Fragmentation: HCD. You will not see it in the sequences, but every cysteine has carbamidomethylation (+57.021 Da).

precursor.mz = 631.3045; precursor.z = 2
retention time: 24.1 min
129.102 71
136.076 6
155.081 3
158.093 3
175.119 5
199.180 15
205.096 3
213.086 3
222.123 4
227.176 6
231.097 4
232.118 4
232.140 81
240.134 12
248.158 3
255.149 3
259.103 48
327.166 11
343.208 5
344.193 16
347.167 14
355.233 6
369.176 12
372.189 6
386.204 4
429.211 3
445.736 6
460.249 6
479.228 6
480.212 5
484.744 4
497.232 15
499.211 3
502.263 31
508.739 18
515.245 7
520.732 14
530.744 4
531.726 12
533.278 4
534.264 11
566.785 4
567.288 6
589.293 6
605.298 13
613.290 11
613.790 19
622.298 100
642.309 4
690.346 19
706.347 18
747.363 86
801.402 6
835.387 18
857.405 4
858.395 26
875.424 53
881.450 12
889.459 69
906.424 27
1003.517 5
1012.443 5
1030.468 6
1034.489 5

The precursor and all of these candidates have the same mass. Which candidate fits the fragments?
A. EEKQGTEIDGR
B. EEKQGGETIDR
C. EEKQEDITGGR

Answer: A
Matched b and y ions by option: 13 for A, 8 for B and 9 for C.

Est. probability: 99%
Peak identities: {"prec-H2O++": 622.30, "y7": 747.36, "y2": 232.14, "y8": 875.42, "y9++": 502.26, "y8-NH3": 858.40, "y6": 690.35, "b4-H2O": 497.23, "y3": 347.17, "b3-H2O": 369.18, "b4": 515.25, "y5": 589.29, "y4": 460.25, "b9": 1030.47, "y1": 175.12, "y9": 1003.52, "y8-H2O": 857.41, "internal EKQ": 386.20, "a2": 231.10, "y10++": 566.79, "y8-H2O++": 429.21, "y1-NH3": 158.09}